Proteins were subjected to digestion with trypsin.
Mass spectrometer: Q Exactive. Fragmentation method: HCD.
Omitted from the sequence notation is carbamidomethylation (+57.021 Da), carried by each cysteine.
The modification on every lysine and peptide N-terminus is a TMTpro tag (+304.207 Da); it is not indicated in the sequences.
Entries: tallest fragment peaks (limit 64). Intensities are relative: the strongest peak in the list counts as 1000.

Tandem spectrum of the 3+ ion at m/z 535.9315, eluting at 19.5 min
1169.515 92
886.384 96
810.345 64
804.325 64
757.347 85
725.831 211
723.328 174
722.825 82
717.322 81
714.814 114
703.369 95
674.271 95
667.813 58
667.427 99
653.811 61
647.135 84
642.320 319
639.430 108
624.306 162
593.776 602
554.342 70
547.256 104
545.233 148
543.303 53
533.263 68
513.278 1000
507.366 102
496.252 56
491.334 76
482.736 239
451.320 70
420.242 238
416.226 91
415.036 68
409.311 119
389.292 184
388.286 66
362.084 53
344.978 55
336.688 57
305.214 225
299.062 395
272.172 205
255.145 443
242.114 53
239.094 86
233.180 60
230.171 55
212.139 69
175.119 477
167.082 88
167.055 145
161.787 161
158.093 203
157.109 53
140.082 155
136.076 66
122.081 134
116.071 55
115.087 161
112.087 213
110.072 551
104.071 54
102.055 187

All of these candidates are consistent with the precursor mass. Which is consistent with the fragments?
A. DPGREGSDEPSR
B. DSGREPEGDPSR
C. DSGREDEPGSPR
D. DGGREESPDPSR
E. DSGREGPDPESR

Candidate C: DSGREDEPGSPR.

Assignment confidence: 99%
Assigned peaks: immonium E 102.055, immonium R-NH3 112.087, y1-H2O 157.109, y1-NH3 158.093, y1 175.119, internal-PGS 242.114, y2-NH3 255.145, y2 272.172, intact tag 305.214, y4 416.226, b1 420.242, b6++ 482.736, y5-NH3 496.252, y5 513.278, b7++ 547.256, y11++ 593.776, y6 642.320, b10++ 667.813, b4-NH3 703.369, y7 757.347, y8 886.384, y11-NH3 1169.515